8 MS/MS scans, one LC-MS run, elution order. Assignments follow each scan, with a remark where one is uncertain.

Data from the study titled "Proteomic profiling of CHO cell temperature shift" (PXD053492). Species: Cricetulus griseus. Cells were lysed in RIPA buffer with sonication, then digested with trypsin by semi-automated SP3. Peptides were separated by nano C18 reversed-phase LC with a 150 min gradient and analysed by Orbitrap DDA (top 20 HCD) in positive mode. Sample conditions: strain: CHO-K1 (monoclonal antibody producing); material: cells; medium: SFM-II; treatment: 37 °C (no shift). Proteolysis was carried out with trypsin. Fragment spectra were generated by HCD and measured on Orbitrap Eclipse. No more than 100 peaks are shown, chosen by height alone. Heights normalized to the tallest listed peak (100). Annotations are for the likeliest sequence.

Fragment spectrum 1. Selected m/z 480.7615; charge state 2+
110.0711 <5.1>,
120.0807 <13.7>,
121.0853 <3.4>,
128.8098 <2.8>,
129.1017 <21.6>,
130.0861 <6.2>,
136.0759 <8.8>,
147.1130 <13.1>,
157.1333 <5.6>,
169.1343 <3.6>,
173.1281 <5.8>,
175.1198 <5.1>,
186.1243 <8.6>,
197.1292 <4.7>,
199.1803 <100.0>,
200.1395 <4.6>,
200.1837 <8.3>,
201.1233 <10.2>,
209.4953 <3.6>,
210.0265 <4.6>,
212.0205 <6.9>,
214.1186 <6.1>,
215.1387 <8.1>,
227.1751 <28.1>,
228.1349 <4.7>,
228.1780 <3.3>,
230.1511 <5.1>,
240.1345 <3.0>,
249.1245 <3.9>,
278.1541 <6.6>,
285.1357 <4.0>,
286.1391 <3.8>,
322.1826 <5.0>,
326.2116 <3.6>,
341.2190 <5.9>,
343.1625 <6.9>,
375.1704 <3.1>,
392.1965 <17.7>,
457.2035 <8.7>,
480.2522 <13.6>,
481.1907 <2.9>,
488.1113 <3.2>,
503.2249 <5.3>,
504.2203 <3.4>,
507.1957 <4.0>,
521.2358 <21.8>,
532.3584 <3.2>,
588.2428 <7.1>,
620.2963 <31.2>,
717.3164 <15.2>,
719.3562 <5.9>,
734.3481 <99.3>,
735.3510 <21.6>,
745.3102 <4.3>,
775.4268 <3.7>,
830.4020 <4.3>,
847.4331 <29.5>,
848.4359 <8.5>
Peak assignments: y1 +K at 147.1130, y2 +M at 278.1541, y3 +N at 392.1965, y4 +E at 521.2358, y5 +V at 620.2963, y6 +N at 734.3481, y7 +L at 847.4331, b2 +LL at 227.1751, b3 +N at 341.2190, y1-18 at 129.1017, y1-17 at 130.0861, y3-17 at 375.1704, y4-18 at 503.2249, y4-17 at 504.2203, y6-17 at 717.3164, y7-17 at 830.4020, a2 at 199.1803, int. NV-28 at 186.1243, int. LN-28 at 200.1395, int. NV at 214.1186, int. LN at 228.1349, int. NVE at 343.1625, int. NVEN at 457.2035, a2 iso1 at 200.1837, b2 iso1 at 228.1780, y6 iso1 at 735.3510, y7 iso1 at 848.4359
Putative peptide: LLNVENMK, 0.99

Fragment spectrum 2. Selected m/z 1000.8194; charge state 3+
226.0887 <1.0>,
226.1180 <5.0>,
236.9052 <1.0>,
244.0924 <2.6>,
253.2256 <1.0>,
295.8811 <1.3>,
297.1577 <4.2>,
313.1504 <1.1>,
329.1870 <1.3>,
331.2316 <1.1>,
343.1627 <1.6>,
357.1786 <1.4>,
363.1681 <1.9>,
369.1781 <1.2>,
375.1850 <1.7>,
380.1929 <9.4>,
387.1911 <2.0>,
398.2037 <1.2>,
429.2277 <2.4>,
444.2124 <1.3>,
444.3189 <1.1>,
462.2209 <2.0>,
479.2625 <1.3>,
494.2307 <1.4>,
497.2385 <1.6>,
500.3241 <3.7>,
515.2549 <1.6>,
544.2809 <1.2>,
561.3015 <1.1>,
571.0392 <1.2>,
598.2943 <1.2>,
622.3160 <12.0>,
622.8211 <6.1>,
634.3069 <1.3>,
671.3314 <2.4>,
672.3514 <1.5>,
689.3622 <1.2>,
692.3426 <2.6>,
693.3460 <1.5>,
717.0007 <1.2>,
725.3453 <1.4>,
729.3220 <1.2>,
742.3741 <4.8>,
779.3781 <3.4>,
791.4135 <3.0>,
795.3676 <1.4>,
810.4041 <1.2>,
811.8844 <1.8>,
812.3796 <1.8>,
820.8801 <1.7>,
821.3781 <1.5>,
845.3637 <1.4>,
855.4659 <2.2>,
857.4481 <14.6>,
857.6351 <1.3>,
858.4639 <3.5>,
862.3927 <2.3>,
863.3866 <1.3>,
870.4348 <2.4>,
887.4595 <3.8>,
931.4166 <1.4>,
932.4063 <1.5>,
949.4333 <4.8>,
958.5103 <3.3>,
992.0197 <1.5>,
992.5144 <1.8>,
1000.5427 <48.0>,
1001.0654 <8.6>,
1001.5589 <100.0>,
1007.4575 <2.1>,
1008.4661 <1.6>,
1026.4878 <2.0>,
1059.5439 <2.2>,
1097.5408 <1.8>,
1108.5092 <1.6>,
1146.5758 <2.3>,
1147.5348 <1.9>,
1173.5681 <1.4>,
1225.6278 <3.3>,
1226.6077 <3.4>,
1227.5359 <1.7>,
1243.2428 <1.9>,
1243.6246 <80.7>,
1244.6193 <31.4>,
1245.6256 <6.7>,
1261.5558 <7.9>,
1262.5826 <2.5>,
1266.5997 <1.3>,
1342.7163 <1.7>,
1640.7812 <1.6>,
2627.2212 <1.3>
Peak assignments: y5 at 561.3015, y6 +Q at 689.3622, y8 +PA at 857.4481, y8(2+) at 429.2277, y9 +T at 958.5103, y10 +T at 1059.5439, y11 +S at 1146.5758, y12 +P at 1243.6246, y12(2+) at 622.3160, y13 +V at 1342.7163, y17(2+) at 870.4348, b4 at 375.1850, b5 +S at 462.2209, b7 +AT at 634.3069, b9 +NN at 862.3927, b10 +S at 949.4333, b12 +PT at 1147.5348, b13 +N at 1261.5558, y3-17 at 329.1870, y5-17 at 544.2809, y7-18 at 742.3741, y12-18 at 1225.6278, y12-17 at 1226.6077, b3-18 at 244.0924, b4-18 at 357.1786, b5-18 at 444.2124, b6-18 at 515.2549, b9-17 at 845.3637, b10-18 at 931.4166, b10-17 at 932.4063, b17-18 at 1640.7812, int. PQ at 226.1180, int. PQA at 297.1577, int. PTN at 313.1504, int. PSTT at 387.1911, int. PQAT at 398.2037, y12(2+) iso1 at 622.8211, y12 iso1 at 1244.6193, y12 iso2 at 1245.6256
Putative peptide: SSSLSATNNSPTNPQATVPSTTPAQQSQAK, 0.99

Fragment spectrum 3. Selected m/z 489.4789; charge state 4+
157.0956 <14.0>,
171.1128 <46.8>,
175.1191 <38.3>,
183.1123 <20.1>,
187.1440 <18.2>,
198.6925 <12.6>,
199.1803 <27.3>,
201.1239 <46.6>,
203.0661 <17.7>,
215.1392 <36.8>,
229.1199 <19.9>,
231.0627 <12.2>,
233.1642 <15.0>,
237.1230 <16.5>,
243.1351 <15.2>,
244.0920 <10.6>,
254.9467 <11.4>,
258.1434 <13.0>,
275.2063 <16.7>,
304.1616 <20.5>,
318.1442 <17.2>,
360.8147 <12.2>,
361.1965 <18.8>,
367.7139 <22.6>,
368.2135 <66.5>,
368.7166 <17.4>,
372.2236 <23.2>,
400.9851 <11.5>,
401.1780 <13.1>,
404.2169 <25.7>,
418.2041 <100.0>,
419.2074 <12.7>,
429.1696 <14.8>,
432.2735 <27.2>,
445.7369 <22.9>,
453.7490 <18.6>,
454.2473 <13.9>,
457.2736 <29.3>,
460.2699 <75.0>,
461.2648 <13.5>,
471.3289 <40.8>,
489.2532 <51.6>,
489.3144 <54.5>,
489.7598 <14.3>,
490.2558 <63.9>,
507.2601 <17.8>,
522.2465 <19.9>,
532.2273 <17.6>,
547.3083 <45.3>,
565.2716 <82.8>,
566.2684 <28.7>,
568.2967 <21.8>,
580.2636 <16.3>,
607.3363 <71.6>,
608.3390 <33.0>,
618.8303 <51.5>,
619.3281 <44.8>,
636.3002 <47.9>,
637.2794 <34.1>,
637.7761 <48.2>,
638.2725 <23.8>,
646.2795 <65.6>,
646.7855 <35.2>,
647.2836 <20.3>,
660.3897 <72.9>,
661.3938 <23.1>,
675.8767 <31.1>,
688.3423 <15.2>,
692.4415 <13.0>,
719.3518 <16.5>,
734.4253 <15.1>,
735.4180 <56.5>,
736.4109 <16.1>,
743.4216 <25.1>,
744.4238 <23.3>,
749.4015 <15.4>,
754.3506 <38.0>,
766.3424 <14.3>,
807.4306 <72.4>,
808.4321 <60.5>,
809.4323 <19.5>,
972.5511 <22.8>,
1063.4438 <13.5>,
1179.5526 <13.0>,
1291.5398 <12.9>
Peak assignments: y1 +R at 175.1191, y2 +E at 304.1616, y3 +N at 418.2041, y4 +F at 565.2716, b2 +EV at 229.1199, b10(2+) at 646.2795, y3-17 at 401.1780, b8-18(2+) at 522.2465, b9-17(2+) at 580.2636, b10-18(2+) at 637.2794, b10-17(2+) at 637.7761, a2 at 201.1239, y3 iso1 at 419.2074, b10-17(2+) iso1 at 638.2725, b10(2+) iso1 at 646.7855, b10(2+) iso2 at 647.2836
Putative peptide: EVYKEHFQDDVFNER, 0.90

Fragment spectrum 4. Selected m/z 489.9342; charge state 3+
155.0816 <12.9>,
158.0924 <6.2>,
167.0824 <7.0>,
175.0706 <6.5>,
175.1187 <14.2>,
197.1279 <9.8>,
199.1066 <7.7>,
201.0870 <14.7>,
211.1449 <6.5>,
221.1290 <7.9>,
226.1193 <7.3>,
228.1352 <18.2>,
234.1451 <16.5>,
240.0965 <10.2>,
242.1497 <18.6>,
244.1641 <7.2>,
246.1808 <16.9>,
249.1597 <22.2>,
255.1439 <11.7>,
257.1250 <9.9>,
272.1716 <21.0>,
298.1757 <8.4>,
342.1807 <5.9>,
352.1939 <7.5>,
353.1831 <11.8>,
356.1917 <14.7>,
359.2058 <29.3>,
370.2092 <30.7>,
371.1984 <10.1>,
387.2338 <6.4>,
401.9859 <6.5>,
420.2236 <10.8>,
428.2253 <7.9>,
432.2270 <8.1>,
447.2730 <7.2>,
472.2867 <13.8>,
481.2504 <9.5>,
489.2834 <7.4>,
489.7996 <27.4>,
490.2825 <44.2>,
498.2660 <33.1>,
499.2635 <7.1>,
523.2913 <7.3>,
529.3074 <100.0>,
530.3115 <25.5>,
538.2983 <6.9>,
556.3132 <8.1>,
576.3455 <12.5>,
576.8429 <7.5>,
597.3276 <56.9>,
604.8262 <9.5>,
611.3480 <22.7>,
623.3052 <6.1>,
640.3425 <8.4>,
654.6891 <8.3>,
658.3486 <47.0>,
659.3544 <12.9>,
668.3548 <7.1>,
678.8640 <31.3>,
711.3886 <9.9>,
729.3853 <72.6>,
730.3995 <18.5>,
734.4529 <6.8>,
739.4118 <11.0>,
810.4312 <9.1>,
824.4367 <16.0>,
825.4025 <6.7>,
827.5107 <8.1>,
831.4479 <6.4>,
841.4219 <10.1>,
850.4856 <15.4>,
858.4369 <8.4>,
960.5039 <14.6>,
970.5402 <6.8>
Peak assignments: y1 +R at 175.1187, y2 +P at 272.1716, y3 +S at 359.2058, y4 +L at 472.2867, y5 +G at 529.3074, y6 +E at 658.3486, y7 +A at 729.3853, y9 +LQ at 970.5402, b3 +AAV at 242.1497, b4 +Q at 370.2092, b5 +Q at 498.2660, b6 +L at 611.3480, b7 +Q at 739.4118, b8 +A at 810.4312, y1-17 at 158.0924, y2-17 at 255.1439, y3-17 at 342.1807, y4-17(2+) at 228.1352, y6-18 at 640.3425, y7-18 at 711.3886, y7-18(2+) at 356.1917, y8-18(2+) at 420.2236, y11-18(2+) at 604.8262, b4-18 at 352.1939, b4-17 at 353.1831, int. AE at 201.0870, int. QQ at 257.1250, int. LSP at 298.1757, y5 iso1 at 530.3115, y6 iso1 at 659.3544
Putative peptide: AAVQQLQAEGLSPR, 0.99

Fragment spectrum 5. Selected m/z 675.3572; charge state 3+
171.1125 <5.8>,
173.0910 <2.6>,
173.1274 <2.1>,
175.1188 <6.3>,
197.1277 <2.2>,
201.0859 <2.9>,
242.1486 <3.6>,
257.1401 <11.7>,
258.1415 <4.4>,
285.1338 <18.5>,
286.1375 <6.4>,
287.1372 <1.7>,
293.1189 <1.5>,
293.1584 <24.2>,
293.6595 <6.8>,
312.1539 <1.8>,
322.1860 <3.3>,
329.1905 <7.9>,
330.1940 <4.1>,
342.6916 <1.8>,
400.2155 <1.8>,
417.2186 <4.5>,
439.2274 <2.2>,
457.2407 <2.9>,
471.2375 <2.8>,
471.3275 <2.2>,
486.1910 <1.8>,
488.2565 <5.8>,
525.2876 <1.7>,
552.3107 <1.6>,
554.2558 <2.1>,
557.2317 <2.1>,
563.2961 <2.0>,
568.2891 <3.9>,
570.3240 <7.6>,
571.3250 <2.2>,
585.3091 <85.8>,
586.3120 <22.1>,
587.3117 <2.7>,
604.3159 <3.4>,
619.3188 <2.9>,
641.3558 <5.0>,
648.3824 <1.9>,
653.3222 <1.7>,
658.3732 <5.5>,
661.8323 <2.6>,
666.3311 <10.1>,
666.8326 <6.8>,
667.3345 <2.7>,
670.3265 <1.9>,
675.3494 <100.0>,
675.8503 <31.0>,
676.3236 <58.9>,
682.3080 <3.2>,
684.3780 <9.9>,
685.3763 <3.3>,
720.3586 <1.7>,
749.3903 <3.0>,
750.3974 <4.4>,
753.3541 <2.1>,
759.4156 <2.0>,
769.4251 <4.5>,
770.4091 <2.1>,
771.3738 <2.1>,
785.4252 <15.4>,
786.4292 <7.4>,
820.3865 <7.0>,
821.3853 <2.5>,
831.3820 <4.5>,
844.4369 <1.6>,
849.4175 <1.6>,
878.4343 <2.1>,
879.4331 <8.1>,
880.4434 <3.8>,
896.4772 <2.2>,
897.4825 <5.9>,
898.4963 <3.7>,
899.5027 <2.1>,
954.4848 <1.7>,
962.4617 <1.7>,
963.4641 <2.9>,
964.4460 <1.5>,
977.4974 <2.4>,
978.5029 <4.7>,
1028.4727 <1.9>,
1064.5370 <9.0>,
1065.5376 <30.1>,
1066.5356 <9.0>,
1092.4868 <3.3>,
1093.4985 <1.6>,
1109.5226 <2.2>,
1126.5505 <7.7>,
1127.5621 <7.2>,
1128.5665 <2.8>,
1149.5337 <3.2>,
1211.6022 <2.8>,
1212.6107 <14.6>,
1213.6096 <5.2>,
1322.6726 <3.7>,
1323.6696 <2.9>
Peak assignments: y1 +R at 175.1188, y4 +GGQ at 417.2186, y5 +A at 488.2565, y6 +P at 585.3091, y6(2+) at 293.1584, y7 +V at 684.3780, y7(2+) at 342.6916, y8 +T at 785.4252, b2 +VA at 171.1125, b3 +A at 242.1486, b5 +SQ at 457.2407, b6 +L at 570.3240, b7 +A at 641.3558, b8 +Q at 769.4251, b9 +Q at 897.4825, b12 +GGD at 1126.5505, y6-17 at 568.2891, y13-18(2+) at 619.3188, b5-18 at 439.2274, b6-18 at 552.3107, b12-17 at 1109.5226, b14-18 at 1322.6726, prec(3+) at 675.3494, int. VP at 197.1277, int. GDL at 286.1375, int. ASQ at 287.1372, int. ASQL at 400.2155, y6(2+) iso1 at 293.6595, b6 iso1 at 571.3250, y6 iso1 at 586.3120, y6 iso2 at 587.3117, y7 iso1 at 685.3763, y8 iso1 at 786.4292, b12 iso1 at 1127.5621, b12 iso2 at 1128.5665, b14-18 iso1 at 1323.6696
Putative peptide: VAASQLAQQGGDLTVPAGGQR, 0.90
Probable co-eluting peptide: HFSVEGQLEFR/2 at m/z 674.83, with b2 at 285.1338, y2 at 322.1860, b4 at 471.2375, y6 at 749.3903, y7 at 878.4343, y8 at 977.4974, y9 at 1064.5370, y10 at 1211.6022

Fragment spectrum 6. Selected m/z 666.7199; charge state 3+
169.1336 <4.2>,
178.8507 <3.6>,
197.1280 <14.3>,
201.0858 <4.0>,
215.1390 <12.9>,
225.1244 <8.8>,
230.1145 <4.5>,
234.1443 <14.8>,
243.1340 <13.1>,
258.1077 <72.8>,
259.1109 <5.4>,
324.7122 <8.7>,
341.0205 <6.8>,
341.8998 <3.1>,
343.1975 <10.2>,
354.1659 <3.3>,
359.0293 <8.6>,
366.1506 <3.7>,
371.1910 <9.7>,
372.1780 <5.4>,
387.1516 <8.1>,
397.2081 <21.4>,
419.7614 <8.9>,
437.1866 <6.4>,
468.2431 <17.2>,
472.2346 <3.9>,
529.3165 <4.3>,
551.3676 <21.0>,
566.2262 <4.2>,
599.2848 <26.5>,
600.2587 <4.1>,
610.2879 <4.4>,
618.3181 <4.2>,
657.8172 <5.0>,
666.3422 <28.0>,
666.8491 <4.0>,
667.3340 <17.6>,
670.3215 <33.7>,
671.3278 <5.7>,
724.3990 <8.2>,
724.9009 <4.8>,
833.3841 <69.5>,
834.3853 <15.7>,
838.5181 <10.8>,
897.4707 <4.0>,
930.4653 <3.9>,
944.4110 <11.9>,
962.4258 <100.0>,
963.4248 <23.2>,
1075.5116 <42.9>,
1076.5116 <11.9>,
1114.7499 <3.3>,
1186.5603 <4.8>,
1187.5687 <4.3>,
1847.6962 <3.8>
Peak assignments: y4 at 529.3165, y7 +PVL at 838.5181, y7(2+) at 419.7614, y14(2+) at 724.3990, b5 at 551.3676, b6(2+) +P at 324.7122, y14(2+) iso1 at 724.9009
Putative peptide: RAPLLPPVGDGSPVLPEKR, 0.60
Probable co-eluting peptide: GAEIEYAMAYSK/2 at m/z 666.81, with y2 at 234.1443, b3 at 258.1077, b4 at 371.1910, y3 at 397.2081, y4 at 468.2431, y5 at 599.2848, y6 at 670.3215, y7 at 833.3841, y8 at 962.4258, y9 at 1075.5116

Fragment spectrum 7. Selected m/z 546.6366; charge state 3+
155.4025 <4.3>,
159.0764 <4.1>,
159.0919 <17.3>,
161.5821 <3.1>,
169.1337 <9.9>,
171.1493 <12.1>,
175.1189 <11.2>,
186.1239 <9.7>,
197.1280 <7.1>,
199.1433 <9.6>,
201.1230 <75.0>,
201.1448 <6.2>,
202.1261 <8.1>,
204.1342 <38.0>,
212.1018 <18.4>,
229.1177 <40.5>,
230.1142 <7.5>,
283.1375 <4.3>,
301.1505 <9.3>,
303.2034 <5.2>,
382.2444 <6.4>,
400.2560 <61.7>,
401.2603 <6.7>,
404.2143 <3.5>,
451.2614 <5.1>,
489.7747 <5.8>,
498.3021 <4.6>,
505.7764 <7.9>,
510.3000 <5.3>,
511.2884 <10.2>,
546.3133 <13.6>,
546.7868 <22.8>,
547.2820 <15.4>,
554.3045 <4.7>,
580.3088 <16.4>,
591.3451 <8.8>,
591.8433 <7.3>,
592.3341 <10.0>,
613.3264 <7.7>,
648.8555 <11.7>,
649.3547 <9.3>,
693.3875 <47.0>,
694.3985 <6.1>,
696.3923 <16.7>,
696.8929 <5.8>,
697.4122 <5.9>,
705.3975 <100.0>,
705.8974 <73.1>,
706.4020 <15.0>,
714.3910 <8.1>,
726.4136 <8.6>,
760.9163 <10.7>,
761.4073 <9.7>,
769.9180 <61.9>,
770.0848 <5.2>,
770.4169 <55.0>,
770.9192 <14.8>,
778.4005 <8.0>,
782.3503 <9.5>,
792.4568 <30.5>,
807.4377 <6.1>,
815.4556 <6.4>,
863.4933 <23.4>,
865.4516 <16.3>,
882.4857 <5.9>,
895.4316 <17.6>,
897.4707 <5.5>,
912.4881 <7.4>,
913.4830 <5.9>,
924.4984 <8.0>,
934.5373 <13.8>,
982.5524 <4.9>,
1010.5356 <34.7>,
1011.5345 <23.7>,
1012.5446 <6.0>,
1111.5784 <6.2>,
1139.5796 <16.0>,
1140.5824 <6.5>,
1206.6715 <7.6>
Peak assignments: y2 +GK at 204.1342, y3 +V at 303.2034, y4 +P at 400.2560, y6 +WQ at 714.3910, y8 +PT at 912.4881, y10(2+) +RL at 591.3451, y11(2+) +D at 648.8555, y12(2+) +L at 705.3975, y13(2+) +E at 769.9180, b2 +VE at 229.1177, b5 +LDR at 613.3264, b6 +L at 726.4136, y2-18 at 186.1239, y4-18 at 382.2444, y5-17 at 511.2884, y12-18(2+) at 696.3923, y13-18(2+) at 760.9163, y13-17(2+) at 761.4073, a2 at 201.1230, int. PV-28 at 169.1337, int. PV at 197.1280, int. LDRL at 498.3021, imm W at 159.0919, a2 iso1 at 202.1261, y4 iso1 at 401.2603, y10(2+) iso1 at 591.8433, y11(2+) iso1 at 649.3547, y12-18(2+) iso1 at 696.8929, y12(2+) iso1 at 705.8974, y12(2+) iso2 at 706.4020, y13(2+) iso1 at 770.4169, y13(2+) iso2 at 770.9192
Putative peptide: VELDRLPTWQPVGK, 0.99
Probable co-eluting peptide: GTAAVLEYLR/2 at m/z 546.80, with b2 at 159.0764, y1 at 175.1189, b3 at 230.1142, b4 at 301.1505, y4 at 580.3088, y5 at 693.3875, y6 at 792.4568, y7 at 863.4933, y8 at 934.5373

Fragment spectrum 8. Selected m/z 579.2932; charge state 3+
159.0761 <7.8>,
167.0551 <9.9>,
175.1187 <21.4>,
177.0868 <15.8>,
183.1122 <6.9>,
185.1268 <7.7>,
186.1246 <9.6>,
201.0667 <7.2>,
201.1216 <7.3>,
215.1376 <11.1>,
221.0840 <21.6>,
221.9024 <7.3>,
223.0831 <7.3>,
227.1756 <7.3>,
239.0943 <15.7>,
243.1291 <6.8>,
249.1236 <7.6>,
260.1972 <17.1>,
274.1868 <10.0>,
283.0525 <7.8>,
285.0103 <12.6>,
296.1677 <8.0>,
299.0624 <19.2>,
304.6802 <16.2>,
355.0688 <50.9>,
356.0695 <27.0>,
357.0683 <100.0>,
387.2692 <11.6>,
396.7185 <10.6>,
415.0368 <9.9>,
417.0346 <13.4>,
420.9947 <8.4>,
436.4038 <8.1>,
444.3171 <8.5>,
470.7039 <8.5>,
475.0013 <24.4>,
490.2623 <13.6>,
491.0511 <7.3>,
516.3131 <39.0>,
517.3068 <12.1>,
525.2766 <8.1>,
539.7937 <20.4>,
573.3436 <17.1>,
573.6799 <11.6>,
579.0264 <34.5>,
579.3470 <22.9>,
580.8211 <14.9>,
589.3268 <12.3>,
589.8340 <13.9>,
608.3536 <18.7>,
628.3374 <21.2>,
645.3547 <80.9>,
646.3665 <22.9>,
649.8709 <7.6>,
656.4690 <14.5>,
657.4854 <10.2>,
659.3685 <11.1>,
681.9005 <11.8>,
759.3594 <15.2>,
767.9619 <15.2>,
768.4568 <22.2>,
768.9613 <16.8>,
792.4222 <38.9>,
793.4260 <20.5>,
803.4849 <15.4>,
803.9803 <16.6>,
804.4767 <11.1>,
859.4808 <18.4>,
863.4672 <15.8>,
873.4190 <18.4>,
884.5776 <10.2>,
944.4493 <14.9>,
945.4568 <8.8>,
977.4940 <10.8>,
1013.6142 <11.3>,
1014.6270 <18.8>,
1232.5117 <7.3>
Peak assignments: y1 +R at 175.1187, y2 +V at 274.1868, y3 +L at 387.2692, y4 +E at 516.3131, y5 +E at 645.3547, y6 +F at 792.4222, y6(2+) at 396.7185, y7 +A at 863.4672, y8 +N at 977.4940, b2 +GK at 186.1246, b6 at 628.3374, b7 +M at 759.3594, b8 +N at 873.4190, b9 +A at 944.4493, y6 iso1 at 793.4260, b9 iso1 at 945.4568
Putative peptide: GKIEEAMNAFEELVR, 0.99